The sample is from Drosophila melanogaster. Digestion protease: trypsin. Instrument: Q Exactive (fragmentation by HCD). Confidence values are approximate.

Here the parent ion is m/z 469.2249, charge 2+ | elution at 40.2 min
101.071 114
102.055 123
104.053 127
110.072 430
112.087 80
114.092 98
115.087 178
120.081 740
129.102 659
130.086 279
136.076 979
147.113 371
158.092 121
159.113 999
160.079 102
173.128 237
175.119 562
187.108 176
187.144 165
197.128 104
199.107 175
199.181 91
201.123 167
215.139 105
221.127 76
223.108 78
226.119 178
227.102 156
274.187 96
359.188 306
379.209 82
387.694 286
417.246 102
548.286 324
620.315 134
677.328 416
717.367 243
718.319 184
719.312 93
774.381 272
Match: YPEMLER
Chance of being right: 99%
Modifications: none; Molecular formula: C41H64N10O13S; Matched intensity: 33%; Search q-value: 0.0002; Protein match: Smallminded, isoform A (smid, Q9VS62); Residues whose order the peaks leave open: L5-E6
Identified fragments: 175.119 [y1], 417.246 [y3], 548.286 [y4], 677.328 [y5], 774.381 [y6], 387.694 [y6++], 158.092 [y1-NH3], 102.055 [imm. E], 104.053 [imm. M], 112.087 [imm. R-NH3], 136.076 [imm. Y]